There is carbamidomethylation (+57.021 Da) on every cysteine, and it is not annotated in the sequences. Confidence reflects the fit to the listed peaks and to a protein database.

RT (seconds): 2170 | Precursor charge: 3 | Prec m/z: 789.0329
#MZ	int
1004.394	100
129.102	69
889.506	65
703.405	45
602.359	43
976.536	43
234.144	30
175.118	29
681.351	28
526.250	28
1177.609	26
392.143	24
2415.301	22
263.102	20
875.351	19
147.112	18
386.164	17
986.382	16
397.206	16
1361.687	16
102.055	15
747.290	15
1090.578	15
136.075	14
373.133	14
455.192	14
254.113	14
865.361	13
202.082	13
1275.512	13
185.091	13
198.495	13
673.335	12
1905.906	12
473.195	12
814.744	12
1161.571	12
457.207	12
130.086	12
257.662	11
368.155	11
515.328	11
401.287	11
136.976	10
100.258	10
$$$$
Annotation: 175.118 [y1], 401.287 [y3], 515.328 [y4], 602.359 [y5], 703.405 [y6], 889.506 [y8], 976.536 [y9], 1090.578 [y10], 1177.609 [y11], 1361.687 [y13], 681.351 [y13(2+)], 747.290 [b6], 875.351 [b8], 1004.394 [b9], 1275.512 [b12], 986.382 [b9-18], 185.091 [internal PS], 202.082 [internal SN], 373.133 [internal DEQ], 386.164 [internal PSSN], 473.195 [internal PSSNS], 102.055 [imm. E]
What it could be:
- MKDEQDGAEPSSNSVSTSNLLR, 0.98
Monoisotopic mass: 2364.0863 Da | Error: -4.0 ppm | Intensity explained: 59% | Cleavages seen: 12 of 21 | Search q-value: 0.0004 | From protein: Spermatogenesis-associated protein 20-like (LOC116302051, A0A6P8IKZ6) | Order not fixed by the main ion series: M1-D6, G7-A8, P10-S11, V15-S16

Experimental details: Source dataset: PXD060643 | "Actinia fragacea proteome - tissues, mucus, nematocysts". organism=Actinia fragacea. Sample details: material: nematocysts; extract: SDT buffer protein extract, trypsin digest. The protease here was trypsin. Source instrument: Q Exactive HF.